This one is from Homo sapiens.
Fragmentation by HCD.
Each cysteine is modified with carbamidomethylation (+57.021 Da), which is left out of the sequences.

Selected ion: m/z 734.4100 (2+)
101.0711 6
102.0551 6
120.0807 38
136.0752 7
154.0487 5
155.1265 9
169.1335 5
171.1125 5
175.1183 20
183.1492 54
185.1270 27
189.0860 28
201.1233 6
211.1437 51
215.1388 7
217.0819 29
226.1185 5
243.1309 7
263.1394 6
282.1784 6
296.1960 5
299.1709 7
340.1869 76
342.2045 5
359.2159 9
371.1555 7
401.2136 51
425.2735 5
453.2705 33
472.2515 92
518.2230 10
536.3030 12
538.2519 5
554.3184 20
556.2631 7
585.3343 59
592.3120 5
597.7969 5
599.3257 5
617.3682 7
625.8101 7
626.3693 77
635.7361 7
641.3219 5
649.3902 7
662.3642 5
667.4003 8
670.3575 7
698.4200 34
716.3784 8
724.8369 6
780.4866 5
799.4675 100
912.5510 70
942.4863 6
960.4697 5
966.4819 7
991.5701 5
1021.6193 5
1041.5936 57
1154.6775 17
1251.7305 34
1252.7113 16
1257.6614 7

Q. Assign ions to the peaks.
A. 175.1183 is y1 +R | 401.2136 is y3 +PE | 472.2515 is y4 +A | 585.3343 is y5 +L | 698.4200 is y6 +L | 799.4675 is y7 +T | 912.5510 is y8 +I | 1041.5936 is y9 +E | 1154.6775 is y10 +L | 1251.7305 is y11 +P | 626.3693 is y11^2 | 217.0819 is b2 +SE | 556.2631 is b5 +PLE | 617.3682 is y11-H2O^2 | 538.2519 is b5-H2O | 189.0860 is a2 | 183.1492 is int PL-CO | 185.1270 is int LA | 211.1437 is int PL | 215.1388 is int IT | 340.1869 is int EPL | 453.2705 is int PLEI | 554.3184 is int PLEIT | 667.4003 is int PLEITL | 102.0551 is imm(E)

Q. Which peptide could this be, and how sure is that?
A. SEPLEITLLAPER (prob. 99%)

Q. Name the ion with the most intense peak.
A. m/z 799.4675 corresponds to y7, i.e. the last 7 residues (TLLAPER), charge 1+.

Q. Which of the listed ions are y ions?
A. y1, y3, y4, y5, y6, y7, y8, y9, y10 and y11.

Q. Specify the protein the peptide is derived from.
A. Tenascin (TNC, P24821), residues 1661 to 1673.

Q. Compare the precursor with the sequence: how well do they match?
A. The deviation from the calculated m/z of 734.4063 is +5.0 ppm.